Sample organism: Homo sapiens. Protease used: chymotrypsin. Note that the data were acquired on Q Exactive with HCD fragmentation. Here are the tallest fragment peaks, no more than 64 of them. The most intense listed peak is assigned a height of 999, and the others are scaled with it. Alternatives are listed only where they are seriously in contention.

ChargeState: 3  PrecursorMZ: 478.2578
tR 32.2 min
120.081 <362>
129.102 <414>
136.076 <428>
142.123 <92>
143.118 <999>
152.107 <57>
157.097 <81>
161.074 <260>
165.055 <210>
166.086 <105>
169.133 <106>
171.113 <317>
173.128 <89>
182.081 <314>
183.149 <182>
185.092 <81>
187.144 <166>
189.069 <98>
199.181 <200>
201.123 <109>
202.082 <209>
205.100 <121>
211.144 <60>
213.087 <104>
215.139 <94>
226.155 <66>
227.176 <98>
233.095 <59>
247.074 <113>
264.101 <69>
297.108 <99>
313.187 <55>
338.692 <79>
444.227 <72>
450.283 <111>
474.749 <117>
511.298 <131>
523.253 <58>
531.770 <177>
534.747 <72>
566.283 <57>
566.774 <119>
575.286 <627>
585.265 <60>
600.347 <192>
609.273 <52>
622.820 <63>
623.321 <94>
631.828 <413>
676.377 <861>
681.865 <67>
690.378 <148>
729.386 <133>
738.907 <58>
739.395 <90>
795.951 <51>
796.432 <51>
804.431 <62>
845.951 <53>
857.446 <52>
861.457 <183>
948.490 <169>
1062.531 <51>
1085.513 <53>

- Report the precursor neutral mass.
  1431.752 Da = 3 × (m/z − 1.00728).

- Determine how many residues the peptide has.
  The peptide is 13 residues long.

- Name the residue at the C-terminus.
  Phenylalanine (F).

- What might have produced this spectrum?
  GLLSNSGQPERKF, probability 99%

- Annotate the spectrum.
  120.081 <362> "Imm-F"
129.102 <414> "?"
136.076 <428> "?"
142.123 <92> "?"
143.118 <999> "a2+"
152.107 <57> "?"
157.097 <81> "?"
161.074 <260> "?"
165.055 <210> "?"
166.086 <105> "y1+"
169.133 <106> "?"
171.113 <317> "b2+"
173.128 <89> "internal-LS-CO"
182.081 <314> "?"
183.149 <182> "?"
185.092 <81> "?"
187.144 <166> "?"
189.069 <98> "?"
199.181 <200> "internal-LL-CO"
201.123 <109> "internal-LS"
202.082 <209> "internal-SN"
205.100 <121> "?"
211.144 <60> "?"
213.087 <104> "?"
215.139 <94> "?"
226.155 <66> "?"
227.176 <98> "internal-LL"
233.095 <59> "?"
247.074 <113> "?"
264.101 <69> "?"
297.108 <99> "?"
313.187 <55> "?"
338.692 <79> "y5++"
444.227 <72> "?"
450.283 <111> "y3+"
474.749 <117> "y8++"
511.298 <131> "internal-PERK"
523.253 <58> "y9-NH3++"
531.770 <177> "y9++"
534.747 <72> "?"
566.283 <57> "y10-H2O++"
566.774 <119> "y10-NH3++"
575.286 <627> "y10++"
585.265 <60> "?"
600.347 <192> "?"
609.273 <52> "?"
622.820 <63> "y11-H2O++"
623.321 <94> "y11-NH3++"
631.828 <413> "y11++"
676.377 <861> "y5+"
681.865 <67> "?"
690.378 <148> "?"
729.386 <133> "?"
738.907 <58> "?"
739.395 <90> "?"
795.951 <51> "?"
796.432 <51> "?"
804.431 <62> "y6+"
845.951 <53> "?"
857.446 <52> "?"
861.457 <183> "y7+"
948.490 <169> "y8+"
1062.531 <51> "y9+"
1085.513 <53> "?"

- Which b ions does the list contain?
  b2.

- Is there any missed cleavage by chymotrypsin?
  2, located after L2 and L3.

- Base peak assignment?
  m/z 143.118 corresponds to a2+, i.e. the first 2 residues (GL), charge 1+, minus CO.